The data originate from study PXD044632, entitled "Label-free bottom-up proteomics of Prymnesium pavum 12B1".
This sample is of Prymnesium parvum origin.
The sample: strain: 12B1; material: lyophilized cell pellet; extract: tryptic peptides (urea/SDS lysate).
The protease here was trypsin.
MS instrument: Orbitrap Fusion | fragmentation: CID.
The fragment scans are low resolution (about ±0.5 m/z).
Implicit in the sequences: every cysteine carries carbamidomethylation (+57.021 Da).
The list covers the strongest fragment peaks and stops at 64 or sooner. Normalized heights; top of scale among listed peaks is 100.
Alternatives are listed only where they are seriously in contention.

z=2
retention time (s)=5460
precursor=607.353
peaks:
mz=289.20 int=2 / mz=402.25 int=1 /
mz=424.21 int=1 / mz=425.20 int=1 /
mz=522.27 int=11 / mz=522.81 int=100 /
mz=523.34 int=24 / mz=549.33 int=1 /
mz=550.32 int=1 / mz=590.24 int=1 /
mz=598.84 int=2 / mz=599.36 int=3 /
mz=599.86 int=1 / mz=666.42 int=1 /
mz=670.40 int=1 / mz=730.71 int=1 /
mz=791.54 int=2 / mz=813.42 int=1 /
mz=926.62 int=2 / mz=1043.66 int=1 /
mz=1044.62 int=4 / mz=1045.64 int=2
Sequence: AVPGVQIFIGGR
P(correct): 90%
Theoretical neutral mass: 1212.6979 Da
Intensity explained: 9%
Cleavages seen: 4 of 11
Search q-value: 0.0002
Taxon: Prymnesium parvum
Neutral mass: 1212.691 Da
Residues the ladder does not order: A1-V2, P3-I7, G10-R12
Annotated peaks:
| m/z | ion |
|---|---|
| 522.27 | y10(2+) |
| 289.20 | y3 |
| 549.33 | y5 |
| 402.25 | y4 |